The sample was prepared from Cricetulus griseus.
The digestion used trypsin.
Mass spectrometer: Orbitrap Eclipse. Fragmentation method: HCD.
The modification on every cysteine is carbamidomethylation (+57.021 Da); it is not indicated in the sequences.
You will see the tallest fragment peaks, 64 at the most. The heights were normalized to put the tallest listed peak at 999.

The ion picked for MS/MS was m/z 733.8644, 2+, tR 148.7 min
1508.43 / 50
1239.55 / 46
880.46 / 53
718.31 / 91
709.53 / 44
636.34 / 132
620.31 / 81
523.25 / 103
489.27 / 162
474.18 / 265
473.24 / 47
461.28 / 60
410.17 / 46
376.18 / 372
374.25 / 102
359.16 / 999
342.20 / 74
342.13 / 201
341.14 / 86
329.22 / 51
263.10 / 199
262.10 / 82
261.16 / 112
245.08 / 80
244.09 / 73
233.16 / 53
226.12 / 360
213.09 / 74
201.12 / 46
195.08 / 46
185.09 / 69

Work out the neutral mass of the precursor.
Taking the proton mass 1.00728 off the m/z and then multiplying by 2 gives 1465.714 Da.

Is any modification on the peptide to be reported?
The answer is no.

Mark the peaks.
262.10 y2, 359.16 y3, 474.18 y4, 718.31 y6, 263.10 b2, 376.18 b3, 489.27 b4, 636.34 b5, 880.46 b7, 244.09 y2-H2O, 245.08 y2-NH3, 341.14 y3-H2O, 342.13 y3-NH3, 461.28 a4, 185.09 internal DP-CO, 213.09 internal DP, 226.12 internal PQ, 233.16 internal IF-CO, 261.16 internal IF, 342.20 internal DLI, 374.25 internal LIF, 473.24 internal LMLD

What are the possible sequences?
{"FDLIFLMLDPQD": 0.99}